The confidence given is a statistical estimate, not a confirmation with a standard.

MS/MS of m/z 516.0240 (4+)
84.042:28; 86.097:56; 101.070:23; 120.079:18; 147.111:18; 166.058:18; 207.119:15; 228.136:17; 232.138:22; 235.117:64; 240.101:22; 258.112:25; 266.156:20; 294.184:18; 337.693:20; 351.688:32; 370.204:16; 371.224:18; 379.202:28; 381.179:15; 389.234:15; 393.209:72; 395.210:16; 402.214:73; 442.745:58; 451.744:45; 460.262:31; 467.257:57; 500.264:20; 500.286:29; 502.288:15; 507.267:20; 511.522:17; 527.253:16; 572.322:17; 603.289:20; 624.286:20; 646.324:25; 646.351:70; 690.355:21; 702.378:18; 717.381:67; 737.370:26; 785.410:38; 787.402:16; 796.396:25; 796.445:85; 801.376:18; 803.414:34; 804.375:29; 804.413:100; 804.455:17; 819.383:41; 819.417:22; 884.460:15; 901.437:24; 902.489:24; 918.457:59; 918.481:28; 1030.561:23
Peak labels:
m/z 147.111: y1
m/z 389.234: y3
m/z 646.351: y5
m/z 717.381: y6
m/z 804.413: y7
m/z 918.457: y8
m/z 603.289: b5
m/z 702.378: b6
m/z 351.688: b6++
m/z 803.414: b7
m/z 402.214: b7++
m/z 902.489: b8
m/z 451.744: b8++
m/z 1030.561: b9
m/z 572.322: b10++
m/z 901.437: b16++
m/z 371.224: y3-H2O
m/z 500.264: y4-NH3
m/z 370.204: b3-H2O
m/z 785.410: b7-H2O
m/z 393.209: b7-H2O++
m/z 884.460: b8-H2O
m/z 442.745: b8-H2O++
m/z 507.267: b9-NH3++
m/z 511.522: precursor-H2O++++
m/z 228.136: internal QV
m/z 240.101: internal EQ-H2O
m/z 258.112: internal EQ
m/z 86.097: imm(L/I)
m/z 101.070: imm(Q)
What it could be: {"HIHSQVTVQINSAEQEIK": "99%"}
Calculated monoisotopic mass: 2060.0651 Da; Intensity explained: 57%; Backbone bonds with an ion: 12 of 17; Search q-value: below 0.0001; Protein match: Isoform 4 of Inhibitor of nuclear factor kappa-B kinase-interacting protein (IKBIP, Q70UQ0-4); Location: 179-196; Protein's organism: Homo sapiens; Observed mass: 2060.067 Da; Order taken from the database: H1-Q5, E14-Q15

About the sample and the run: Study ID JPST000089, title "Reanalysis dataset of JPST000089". The sample was sourced from Homo sapiens. Recorded for this sample: strain: TIG-120; material: dermal fibroblast cells. Cleaved with trypsin. The data come from TripleTOF 5600.